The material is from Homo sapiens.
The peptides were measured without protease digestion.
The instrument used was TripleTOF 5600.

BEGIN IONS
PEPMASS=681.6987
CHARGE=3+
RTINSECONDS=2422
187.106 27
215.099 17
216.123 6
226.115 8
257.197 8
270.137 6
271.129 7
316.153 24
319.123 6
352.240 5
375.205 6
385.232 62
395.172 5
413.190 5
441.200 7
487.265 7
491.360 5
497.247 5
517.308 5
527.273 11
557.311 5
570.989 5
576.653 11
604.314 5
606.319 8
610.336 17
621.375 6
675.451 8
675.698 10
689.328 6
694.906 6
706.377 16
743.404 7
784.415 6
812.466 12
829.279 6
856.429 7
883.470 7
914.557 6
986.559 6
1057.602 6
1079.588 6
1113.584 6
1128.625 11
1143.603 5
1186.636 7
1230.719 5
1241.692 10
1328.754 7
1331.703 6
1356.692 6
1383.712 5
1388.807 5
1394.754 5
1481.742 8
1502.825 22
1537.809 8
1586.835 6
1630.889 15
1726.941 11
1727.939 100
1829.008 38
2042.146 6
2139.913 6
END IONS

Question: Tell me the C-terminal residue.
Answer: K = lysine.

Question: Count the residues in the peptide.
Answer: 19 amino acid residues.

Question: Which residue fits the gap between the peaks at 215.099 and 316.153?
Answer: The gap comes to 101.054. The residue that fits is threonine (T), residue mass 101.048.

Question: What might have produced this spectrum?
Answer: DVTPQNFLAVLRGDAEAVK (confidence 99%)

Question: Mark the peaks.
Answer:
187.106	a2
215.099	b2
226.115	PQ internal
316.153	b3
375.205	NFL internal
413.190	b4
517.308	y5
576.653	y16 3+
610.336	y17 3+
621.375	y12 2+
675.698	precursor-H2O 3+
689.328	y7
694.906	y13 2+
706.377	b13 2+
743.404	y14-NH3 2+
1057.602	y10
1128.625	y11
1241.692	y12
1388.807	y13
1394.754	b13-NH3
1502.825	y14
1630.889	y15
1726.941	b16
1727.939	y16
1829.008	y17